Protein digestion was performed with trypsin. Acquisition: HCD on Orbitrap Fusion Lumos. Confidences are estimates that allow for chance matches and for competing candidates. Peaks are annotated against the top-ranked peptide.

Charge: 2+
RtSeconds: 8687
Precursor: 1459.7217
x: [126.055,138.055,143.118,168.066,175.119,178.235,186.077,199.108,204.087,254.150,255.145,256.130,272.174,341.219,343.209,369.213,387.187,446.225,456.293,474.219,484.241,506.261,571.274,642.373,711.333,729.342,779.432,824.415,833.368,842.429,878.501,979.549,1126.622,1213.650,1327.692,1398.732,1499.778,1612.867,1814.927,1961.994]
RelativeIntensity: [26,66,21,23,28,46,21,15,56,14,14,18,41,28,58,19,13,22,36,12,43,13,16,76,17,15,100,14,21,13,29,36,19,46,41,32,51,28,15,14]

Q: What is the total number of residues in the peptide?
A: It has 27 residues.

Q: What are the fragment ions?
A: {"175.119": "y1", "199.108": "int. PT", "254.150": "b3-H2O", "255.145": "y2-NH3", "256.130": "int. PTG", "272.174": "y2", "343.209": "y3", "369.213": "int. PTGI", "387.187": "b4", "446.225": "a5", "456.293": "y4", "474.219": "b5", "484.241": "int. PTGID", "571.274": "b6", "642.373": "y5", "711.333": "b8-H2O", "729.342": "b8", "779.432": "y6", "824.415": "b9-H2O", "842.429": "b9", "878.501": "y7", "979.549": "y8", "1126.622": "y9", "1213.650": "y10", "1327.692": "y11", "1398.732": "y12", "1499.778": "y13", "1612.867": "y14", "1814.927": "y16", "1961.994": "y17"}

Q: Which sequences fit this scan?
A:
* TGLDSPTGIDFSDITANSFTVHWIAPR 0.99

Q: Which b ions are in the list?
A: b4, b5, b6, b8 and b9.

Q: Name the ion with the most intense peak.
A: m/z 779.432 is assigned as y6, that is, the last 6 residues (HWIAPR), charge 1+.